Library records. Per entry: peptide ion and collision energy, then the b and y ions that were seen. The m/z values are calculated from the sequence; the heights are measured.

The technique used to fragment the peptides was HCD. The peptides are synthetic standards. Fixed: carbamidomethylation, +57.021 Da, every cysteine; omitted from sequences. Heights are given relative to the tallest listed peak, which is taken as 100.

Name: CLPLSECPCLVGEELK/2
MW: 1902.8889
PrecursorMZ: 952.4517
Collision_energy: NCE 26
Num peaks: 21
147.113 1 y1
260.197 2 y2
274.122 13 b2
371.175 5 b3
389.239 1 y3
484.259 4 b4
571.291 2 b5
575.304 11 y5
674.372 3 y6
700.333 2 b6
787.456 1 y7
815.894 100 y14 2+
860.364 3 b7
872.436 1 y15 2+
1044.539 18 y9
1204.570 11 y10
1329.600 1 b11
1333.613 5 y11
1420.645 12 y12
1533.729 1 y13
1630.781 9 y14

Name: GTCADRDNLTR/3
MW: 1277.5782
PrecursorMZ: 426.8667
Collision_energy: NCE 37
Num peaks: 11
159.076 21 b2
175.119 58 y1
276.167 26 y2
387.714 56 y6 2+
389.251 13 y3
445.228 33 y7 2+
480.746 100 y8 2+
503.294 37 y4
552.741 6 b10 2+
560.762 93 y9 2+
618.321 24 y5

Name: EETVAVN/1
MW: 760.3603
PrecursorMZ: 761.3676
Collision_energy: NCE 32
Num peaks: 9
133.061 38 y1
232.129 31 y2
259.092 57 b2
303.166 10 y3
360.140 100 b3
402.235 7 y4
459.209 47 b4
530.246 72 b5
629.314 9 b6

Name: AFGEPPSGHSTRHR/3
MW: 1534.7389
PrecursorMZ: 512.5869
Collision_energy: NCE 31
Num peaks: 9
175.119 4 y1
219.113 12 b2
276.134 8 b3
405.177 2 b4
517.766 11 y9 2+
566.292 100 y10 2+
630.813 4 y11 2+
659.324 63 y12 2+
732.858 2 y13 2+

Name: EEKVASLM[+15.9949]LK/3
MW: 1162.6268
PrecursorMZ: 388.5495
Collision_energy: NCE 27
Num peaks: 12
147.113 19 y1
260.197 29 y2
260.662 9 y4 2+
304.178 10 y5 2+
407.232 94 y3
453.278 4 y8 2+
486.256 4 b4
520.316 60 y4
557.293 3 b5
607.348 100 y5
678.385 24 y6
777.454 4 y7

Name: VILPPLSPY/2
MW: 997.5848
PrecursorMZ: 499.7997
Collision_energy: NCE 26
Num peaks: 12
182.081 5 y1
213.160 31 b2
279.134 100 y2
326.244 7 b3
366.166 17 y3
423.297 2 b4
520.349 2 b5
576.303 4 y5
633.433 8 b6
673.356 41 y6
720.465 37 b7
786.440 17 y7

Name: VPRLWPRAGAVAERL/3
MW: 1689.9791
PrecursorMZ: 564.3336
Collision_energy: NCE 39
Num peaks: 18
132.102 100 y1
197.128 29 b2
288.203 23 y2
353.230 19 b3
453.277 34 b7 2+
488.283 58 y4
520.304 34 y10 2+
552.825 18 b10 2+
587.351 26 y5
602.359 38 b11 2+
613.344 77 y11 2+
637.878 51 b12 2+
652.393 32 b5
669.886 64 y12 2+
702.399 60 b13 2+
715.410 40 y7
786.447 60 y8
796.463 12 y14 2+